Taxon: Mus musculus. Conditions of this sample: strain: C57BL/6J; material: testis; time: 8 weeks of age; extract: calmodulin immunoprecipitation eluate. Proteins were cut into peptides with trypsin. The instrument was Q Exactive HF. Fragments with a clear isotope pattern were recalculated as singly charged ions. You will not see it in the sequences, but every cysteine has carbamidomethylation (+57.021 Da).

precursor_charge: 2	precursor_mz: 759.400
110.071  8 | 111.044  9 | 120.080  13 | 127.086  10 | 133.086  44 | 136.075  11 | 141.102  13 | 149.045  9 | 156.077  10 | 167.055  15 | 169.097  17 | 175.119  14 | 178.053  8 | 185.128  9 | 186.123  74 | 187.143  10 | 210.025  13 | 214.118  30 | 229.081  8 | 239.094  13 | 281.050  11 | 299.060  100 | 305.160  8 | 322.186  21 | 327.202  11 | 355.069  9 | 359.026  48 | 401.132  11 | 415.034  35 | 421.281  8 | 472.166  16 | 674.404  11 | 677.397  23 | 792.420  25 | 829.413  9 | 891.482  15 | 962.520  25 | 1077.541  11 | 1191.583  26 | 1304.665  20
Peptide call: NVLNDAVDLLEFR [firm, 99%]
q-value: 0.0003; Protein: Intraflagellar transport protein 80 homolog (Ift80, Q8K057); Location: 322-334; Residues the ladder does not order: N1-V2, L9-E11
Matched peaks: {"120.080": "imm. F", "175.119": "y1", "186.123": "a2", "214.118": "b2", "305.160": "y2-NH3", "322.186": "y2", "327.202": "b3", "677.397": "y5", "792.420": "y6", "891.482": "y7", "962.520": "y8", "1077.541": "y9", "1191.583": "y10", "1304.665": "y11"}